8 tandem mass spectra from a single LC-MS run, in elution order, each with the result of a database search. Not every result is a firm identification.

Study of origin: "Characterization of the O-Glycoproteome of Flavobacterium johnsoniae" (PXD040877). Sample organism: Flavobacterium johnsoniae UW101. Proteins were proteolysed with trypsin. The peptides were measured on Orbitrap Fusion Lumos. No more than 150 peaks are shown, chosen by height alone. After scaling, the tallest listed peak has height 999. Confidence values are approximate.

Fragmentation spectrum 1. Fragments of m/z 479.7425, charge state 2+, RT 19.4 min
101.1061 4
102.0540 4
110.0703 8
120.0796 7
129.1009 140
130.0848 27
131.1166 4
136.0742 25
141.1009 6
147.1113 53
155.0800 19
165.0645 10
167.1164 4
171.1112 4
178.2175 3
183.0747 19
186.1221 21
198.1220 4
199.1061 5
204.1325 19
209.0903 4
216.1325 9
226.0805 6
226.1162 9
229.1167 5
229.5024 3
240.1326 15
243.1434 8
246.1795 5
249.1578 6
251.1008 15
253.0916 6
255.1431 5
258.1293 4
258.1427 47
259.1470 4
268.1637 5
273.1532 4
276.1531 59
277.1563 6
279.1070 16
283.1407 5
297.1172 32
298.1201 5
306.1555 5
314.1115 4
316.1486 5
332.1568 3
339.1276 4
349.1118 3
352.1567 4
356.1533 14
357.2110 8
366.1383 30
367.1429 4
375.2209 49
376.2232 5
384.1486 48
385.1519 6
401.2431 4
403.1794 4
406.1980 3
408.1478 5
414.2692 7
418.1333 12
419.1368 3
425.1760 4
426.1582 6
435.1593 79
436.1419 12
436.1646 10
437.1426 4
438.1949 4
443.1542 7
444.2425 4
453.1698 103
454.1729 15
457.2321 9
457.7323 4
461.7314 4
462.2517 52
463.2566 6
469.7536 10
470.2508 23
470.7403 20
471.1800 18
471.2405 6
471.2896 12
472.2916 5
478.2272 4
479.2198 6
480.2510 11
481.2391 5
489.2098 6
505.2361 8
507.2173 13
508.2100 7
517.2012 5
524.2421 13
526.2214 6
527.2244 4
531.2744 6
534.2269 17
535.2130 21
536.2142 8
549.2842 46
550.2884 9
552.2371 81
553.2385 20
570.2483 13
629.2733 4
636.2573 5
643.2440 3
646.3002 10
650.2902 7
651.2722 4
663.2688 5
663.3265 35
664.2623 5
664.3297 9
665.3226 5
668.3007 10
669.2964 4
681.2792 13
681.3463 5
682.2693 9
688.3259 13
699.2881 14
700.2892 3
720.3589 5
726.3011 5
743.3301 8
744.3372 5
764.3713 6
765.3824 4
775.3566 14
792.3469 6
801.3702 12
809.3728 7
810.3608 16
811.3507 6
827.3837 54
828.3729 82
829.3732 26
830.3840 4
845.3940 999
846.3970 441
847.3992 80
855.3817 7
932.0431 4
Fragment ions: y1 = 147.11, y2 = 276.15, y8 = 845.39, b5 = 457.23, y1-H2O = 129.10, y1-NH3 = 130.08, y2-H2O = 258.14, y8-H2O = 827.38, y8-NH3 = 828.37, b2-H2O = 167.12, b3-H2O = 268.16, b7-H2O = 665.32, precursor-H2O^2 = 470.74, immonium K = 101.11, immonium E = 102.05, y2-H2O iso1 = 259.15, y2 iso1 = 277.16, precursor-H2O^2 iso1 = 471.24, y8-NH3 iso1 = 829.37, y8-NH3 iso2 = 830.38, y8 iso1 = 846.40, y8 iso2 = 847.40
Peptide: LATGNPEEK 75%

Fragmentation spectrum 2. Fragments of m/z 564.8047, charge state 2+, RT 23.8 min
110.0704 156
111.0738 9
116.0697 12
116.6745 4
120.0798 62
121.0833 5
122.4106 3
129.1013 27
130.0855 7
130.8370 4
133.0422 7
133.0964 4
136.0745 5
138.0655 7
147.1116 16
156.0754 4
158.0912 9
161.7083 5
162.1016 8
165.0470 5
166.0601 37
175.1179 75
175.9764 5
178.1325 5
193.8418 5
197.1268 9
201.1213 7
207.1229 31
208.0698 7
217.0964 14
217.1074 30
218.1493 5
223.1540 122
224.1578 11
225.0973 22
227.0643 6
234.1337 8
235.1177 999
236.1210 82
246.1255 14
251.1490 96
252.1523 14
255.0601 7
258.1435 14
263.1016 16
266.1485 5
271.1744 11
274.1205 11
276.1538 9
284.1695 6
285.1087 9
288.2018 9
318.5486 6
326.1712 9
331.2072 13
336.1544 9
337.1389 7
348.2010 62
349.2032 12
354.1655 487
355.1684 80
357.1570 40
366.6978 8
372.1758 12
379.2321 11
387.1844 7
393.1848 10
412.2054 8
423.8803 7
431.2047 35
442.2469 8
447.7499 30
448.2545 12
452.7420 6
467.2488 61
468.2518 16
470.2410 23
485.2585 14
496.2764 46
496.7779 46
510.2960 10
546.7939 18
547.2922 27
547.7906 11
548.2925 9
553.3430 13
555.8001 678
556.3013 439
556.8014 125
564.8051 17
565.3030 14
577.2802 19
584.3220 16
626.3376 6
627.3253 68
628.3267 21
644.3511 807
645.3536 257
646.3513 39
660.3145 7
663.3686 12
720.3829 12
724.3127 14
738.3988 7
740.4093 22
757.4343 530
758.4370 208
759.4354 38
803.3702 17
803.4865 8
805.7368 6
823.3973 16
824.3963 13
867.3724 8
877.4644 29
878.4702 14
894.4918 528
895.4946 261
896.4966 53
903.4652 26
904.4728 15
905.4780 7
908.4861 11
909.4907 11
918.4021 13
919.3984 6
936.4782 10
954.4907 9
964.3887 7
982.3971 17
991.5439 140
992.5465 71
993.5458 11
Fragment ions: y1 = 175.12, y2 = 288.20, y5 = 644.35, y6 = 757.43, y7 = 894.49, y7^2 = 447.75, y8 = 991.54, y8^2 = 496.28, b2 = 235.12, b3 = 372.18, b4 = 485.26, b8 = 954.49, y1-NH3 = 158.09, y2-NH3 = 271.17, y3-NH3 = 431.20, y5-NH3 = 627.33, y6-NH3 = 740.41, y7-NH3 = 877.46, b2-H2O = 217.11, b3-H2O = 354.17, b4-H2O = 467.25, b6-H2O = 663.37, b7-H2O = 823.40, b7-H2O^2 = 412.21, b8-H2O = 936.48, a2 = 207.12, precursor-H2O^2 = 555.80, precursor^2 = 564.81, int. PV = 197.13, int. HI-CO = 223.15, int. C[+57.0215]I-CO = 246.13, int. HI = 251.15, int. C[+57.0215]I = 274.12, int. PHI = 348.20, int. PVC[+57.0215] = 357.16, int. IPVC[+57.0215] = 470.24, immonium H = 110.07, immonium C(cam) = 133.04, immonium H iso1 = 111.07, int. HI-CO iso1 = 224.16, b2 iso1 = 236.12, int. HI iso1 = 252.15, int. PHI iso1 = 349.20, b3-H2O iso1 = 355.17, y7^2 iso1 = 448.25, b4-H2O iso1 = 468.25, y8^2 iso1 = 496.78, precursor-H2O^2 iso1 = 556.30, precursor-H2O^2 iso2 = 556.80, precursor^2 iso1 = 565.30, y5-NH3 iso1 = 628.33, y5 iso1 = 645.35, y5 iso2 = 646.35, y6 iso1 = 758.44, y6 iso2 = 759.44, b7-H2O iso1 = 824.40, y7-NH3 iso1 = 878.47, y7 iso1 = 895.49, y7 iso2 = 896.50, y8 iso1 = 992.55, y8 iso2 = 993.55
Peptide: HPHIPVC[+57.0215]IR 99%

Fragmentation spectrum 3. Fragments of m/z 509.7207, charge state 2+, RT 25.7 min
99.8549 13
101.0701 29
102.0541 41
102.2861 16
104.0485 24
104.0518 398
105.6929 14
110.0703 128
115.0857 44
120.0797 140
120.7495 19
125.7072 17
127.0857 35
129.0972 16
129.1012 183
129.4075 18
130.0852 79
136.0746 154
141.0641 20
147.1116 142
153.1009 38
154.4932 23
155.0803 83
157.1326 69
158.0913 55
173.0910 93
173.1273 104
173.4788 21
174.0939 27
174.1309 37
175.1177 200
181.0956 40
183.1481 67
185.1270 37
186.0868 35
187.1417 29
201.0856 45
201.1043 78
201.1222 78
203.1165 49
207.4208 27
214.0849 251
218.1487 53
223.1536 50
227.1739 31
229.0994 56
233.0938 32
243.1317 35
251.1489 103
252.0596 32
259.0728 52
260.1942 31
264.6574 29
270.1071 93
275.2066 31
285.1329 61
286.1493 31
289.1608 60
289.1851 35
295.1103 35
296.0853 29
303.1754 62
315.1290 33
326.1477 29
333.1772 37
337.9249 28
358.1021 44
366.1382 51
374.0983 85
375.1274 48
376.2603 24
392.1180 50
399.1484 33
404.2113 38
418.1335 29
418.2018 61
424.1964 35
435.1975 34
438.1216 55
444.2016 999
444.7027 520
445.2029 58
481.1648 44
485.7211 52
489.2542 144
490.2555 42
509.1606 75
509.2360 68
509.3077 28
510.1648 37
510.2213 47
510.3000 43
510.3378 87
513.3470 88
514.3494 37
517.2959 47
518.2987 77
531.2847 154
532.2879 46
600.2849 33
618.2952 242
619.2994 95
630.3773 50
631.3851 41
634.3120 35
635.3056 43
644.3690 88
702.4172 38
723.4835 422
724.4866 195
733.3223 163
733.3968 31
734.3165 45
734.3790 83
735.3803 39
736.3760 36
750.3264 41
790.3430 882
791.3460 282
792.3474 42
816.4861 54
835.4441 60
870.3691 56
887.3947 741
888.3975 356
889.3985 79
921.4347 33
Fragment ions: y1 = 175.12, y2 = 303.18, y3 = 489.25, y4 = 618.30, y5 = 733.32, y6 = 790.34, y7 = 887.39, y7^2 = 444.20, b2 = 229.10, y1-NH3 = 158.09, y2-NH3 = 286.15, y4-H2O = 600.28, y7-NH3 = 870.37, y7-H2O^2 = 435.20, a2 = 201.10, int. PG-CO = 127.09, int. PG = 155.08, int. PGD = 270.11, int. PGDE = 399.15, immonium Q = 101.07, immonium E = 102.05, immonium M = 104.05, y7^2 iso1 = 444.70, y7^2 iso2 = 445.20, y3 iso1 = 490.26, y4 iso1 = 619.30, y6 iso1 = 791.35, y6 iso2 = 792.35, y7 iso1 = 888.40, y7 iso2 = 889.40
Peptide: MPGDEWQR 99%

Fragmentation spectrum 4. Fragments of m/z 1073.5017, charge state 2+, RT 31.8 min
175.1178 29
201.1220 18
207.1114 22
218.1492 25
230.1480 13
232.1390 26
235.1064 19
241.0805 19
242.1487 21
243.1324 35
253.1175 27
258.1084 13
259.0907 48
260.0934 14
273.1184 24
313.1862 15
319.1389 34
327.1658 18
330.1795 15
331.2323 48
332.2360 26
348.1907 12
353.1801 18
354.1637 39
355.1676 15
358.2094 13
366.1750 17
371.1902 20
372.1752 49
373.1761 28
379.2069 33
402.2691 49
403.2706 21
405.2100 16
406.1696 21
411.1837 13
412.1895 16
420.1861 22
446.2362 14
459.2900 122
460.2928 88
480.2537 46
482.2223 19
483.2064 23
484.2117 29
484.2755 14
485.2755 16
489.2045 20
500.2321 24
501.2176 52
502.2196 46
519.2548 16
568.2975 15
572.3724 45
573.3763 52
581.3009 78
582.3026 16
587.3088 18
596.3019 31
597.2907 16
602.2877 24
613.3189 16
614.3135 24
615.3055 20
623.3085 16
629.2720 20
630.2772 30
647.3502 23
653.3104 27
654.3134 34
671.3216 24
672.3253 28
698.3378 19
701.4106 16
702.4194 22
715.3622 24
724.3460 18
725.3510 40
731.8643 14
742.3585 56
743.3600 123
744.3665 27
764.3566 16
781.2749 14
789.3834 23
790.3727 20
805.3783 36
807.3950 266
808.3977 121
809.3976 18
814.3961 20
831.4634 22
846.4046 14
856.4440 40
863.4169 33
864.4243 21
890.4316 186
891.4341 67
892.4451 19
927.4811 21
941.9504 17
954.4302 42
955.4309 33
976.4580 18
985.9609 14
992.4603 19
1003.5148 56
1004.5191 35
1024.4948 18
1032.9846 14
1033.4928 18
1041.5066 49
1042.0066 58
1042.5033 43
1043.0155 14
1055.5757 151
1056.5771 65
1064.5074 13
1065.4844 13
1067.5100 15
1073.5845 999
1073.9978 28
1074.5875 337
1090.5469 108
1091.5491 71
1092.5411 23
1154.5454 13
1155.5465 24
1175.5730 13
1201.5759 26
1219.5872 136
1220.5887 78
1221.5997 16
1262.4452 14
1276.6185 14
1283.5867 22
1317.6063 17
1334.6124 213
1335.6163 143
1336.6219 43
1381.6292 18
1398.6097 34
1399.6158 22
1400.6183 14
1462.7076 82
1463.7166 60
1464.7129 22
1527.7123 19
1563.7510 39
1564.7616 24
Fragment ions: y1 = 175.12, y2 = 232.14, y3 = 379.21, y4 = 480.25, y5 = 581.30, y7 = 807.40, y8 = 954.43, y9 = 1067.51, y10 = 1154.55, y11 = 1283.59, y12 = 1398.61, b2 = 201.12, b3 = 348.19, b4 = 405.21, b5 = 519.25, b8 = 863.42, b9 = 992.46, y7-H2O = 789.38, y7-NH3 = 790.37, y8-CH4SO = 890.43, y9-CH4SO = 1003.51, y10-CH4SO = 1090.55, y11-CH4SO = 1219.59, y12-CH4SO = 1334.61, y13-CH4SO = 1462.71, y14-CH4SO = 1563.75, y14-H2O^2 = 805.38, b3-H2O = 330.18, b6-H2O = 602.29, precursor-CH4SO^2 = 1041.51, precursor-H2O^2 = 1064.51, int. GNT = 273.12, int. FGN = 319.14, int. SFGN = 406.17, int. FGNT = 420.19, y5 iso1 = 582.30, y7 iso1 = 808.40, y7 iso2 = 809.40, b8 iso1 = 864.42, y8-CH4SO iso1 = 891.43, y8-CH4SO iso2 = 892.45, y8 iso1 = 955.43, y9-CH4SO iso1 = 1004.52, precursor-CH4SO^2 iso1 = 1042.01, precursor-CH4SO^2 iso2 = 1042.50, y10-CH4SO iso1 = 1091.55, y11-CH4SO iso1 = 1220.59, y11-CH4SO iso2 = 1221.60, y12-CH4SO iso1 = 1335.62, y12-CH4SO iso2 = 1336.62, y12 iso1 = 1399.62, y12 iso2 = 1400.62, y13-CH4SO iso1 = 1463.72, y13-CH4SO iso2 = 1464.71, y14-CH4SO iso1 = 1564.76
Peptide: LSFGNTKDESIM[+15.9949]PETTFGR 99%

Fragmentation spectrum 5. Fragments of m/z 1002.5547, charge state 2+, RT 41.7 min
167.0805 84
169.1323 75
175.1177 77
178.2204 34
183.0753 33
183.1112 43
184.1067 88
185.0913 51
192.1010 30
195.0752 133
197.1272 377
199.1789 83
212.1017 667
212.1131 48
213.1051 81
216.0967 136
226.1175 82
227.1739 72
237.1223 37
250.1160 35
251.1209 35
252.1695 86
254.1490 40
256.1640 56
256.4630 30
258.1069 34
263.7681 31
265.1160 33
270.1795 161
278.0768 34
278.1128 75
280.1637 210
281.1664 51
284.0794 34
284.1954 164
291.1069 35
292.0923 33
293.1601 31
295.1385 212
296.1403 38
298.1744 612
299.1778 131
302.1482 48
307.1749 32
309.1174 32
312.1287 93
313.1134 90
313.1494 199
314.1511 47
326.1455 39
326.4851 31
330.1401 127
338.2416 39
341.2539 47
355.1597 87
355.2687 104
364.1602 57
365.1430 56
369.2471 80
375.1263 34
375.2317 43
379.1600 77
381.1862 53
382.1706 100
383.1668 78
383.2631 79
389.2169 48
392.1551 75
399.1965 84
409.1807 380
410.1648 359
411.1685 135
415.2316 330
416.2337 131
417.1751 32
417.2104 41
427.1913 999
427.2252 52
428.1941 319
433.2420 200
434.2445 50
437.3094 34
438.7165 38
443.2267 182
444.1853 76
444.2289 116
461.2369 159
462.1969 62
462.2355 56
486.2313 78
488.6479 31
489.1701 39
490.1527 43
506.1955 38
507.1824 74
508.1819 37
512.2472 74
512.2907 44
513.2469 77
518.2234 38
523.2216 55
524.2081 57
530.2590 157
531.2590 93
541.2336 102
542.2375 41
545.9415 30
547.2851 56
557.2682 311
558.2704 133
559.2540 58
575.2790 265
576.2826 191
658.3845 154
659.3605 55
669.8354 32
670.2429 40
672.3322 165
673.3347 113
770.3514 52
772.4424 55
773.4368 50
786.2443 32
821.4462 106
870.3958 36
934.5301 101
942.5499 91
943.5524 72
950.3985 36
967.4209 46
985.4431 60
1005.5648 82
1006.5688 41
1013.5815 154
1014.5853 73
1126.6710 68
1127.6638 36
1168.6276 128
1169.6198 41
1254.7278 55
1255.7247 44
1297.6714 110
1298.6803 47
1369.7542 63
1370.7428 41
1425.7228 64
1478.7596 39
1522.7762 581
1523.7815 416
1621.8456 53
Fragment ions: y1 = 175.12, y6 = 658.38, y7 = 821.45, y8 = 934.53, y9 = 1005.56, y10 = 1168.63, y11 = 1297.67, y12 = 1425.72, y13 = 1522.78, y14 = 1621.85, b2 = 227.17, b3 = 284.20, b4 = 383.26, a2 = 199.18, a4 = 355.27, y9 iso1 = 1006.57, y11 iso1 = 1298.68, y13 iso1 = 1523.78
Peptide: IIGVVPQEYALYPTLTAR 99%

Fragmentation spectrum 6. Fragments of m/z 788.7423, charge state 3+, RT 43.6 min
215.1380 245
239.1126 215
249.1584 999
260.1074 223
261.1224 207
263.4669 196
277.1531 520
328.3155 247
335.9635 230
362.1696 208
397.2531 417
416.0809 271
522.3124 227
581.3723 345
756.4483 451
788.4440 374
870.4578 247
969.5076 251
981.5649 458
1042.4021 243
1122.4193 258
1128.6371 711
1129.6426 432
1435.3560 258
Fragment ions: y3 = 397.25, y5 = 581.37, y9 = 981.56, y10 = 1128.64, b2 = 277.15, a2 = 249.16, int. TL = 215.14, int. VFD = 362.17, y10 iso1 = 1129.64
Peptide: LYVC[+57.0215]NGSTLEVFDALTLAHLK 90%

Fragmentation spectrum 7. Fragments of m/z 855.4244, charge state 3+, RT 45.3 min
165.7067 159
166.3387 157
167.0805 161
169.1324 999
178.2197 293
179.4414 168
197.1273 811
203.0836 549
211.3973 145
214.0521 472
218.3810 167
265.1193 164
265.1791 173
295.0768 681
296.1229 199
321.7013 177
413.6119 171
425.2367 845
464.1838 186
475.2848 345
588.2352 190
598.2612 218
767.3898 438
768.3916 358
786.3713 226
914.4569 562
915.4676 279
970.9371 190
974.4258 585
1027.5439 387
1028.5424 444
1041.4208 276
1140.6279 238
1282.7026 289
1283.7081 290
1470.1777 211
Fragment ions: y4 = 475.28, y6 = 767.39, y7 = 914.46, y8 = 1027.54, y9 = 1140.63, y11 = 1282.70, b2 = 295.08, y6 iso1 = 768.39, y7 iso1 = 915.47, y8 iso1 = 1028.54, y11 iso1 = 1283.71
Peptide: M[+15.9949]M[+15.9949]PYSDKGNLIAAILFYENTLK 90%

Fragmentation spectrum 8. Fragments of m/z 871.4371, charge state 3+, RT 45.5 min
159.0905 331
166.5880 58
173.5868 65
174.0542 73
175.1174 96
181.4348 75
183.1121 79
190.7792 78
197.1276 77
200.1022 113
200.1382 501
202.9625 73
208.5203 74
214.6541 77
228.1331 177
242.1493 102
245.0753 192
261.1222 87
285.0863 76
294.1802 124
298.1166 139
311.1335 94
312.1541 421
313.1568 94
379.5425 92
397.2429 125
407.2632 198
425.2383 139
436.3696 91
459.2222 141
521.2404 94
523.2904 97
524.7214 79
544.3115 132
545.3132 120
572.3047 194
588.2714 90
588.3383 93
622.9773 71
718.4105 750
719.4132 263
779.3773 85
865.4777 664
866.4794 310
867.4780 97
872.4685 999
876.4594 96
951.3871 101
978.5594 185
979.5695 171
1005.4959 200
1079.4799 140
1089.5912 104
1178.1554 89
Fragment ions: y2 = 294.18, y3 = 407.26, y6 = 718.41, y7 = 865.48, y8 = 978.56, b2 = 228.13, b7 = 876.46, b8 = 1005.50, y9-NH3 = 1089.59, a2 = 200.14, int. PV = 197.13, int. AQ = 200.10, int. QI = 242.15, int. DE = 245.08, int. PY = 261.12, int. PVD = 312.15, int. PVDL = 425.24, int. FPVD = 459.22, int. PYIM[+15.9949] = 521.24, int. PVDLF = 572.30, immonium W = 159.09, int. PVD iso1 = 313.16, y6 iso1 = 719.41, y7 iso1 = 866.48, y7 iso2 = 867.48, y8 iso1 = 979.57
Peptide: NIKPYIM[+15.9949]EWDEAQIFPVDLFK 90%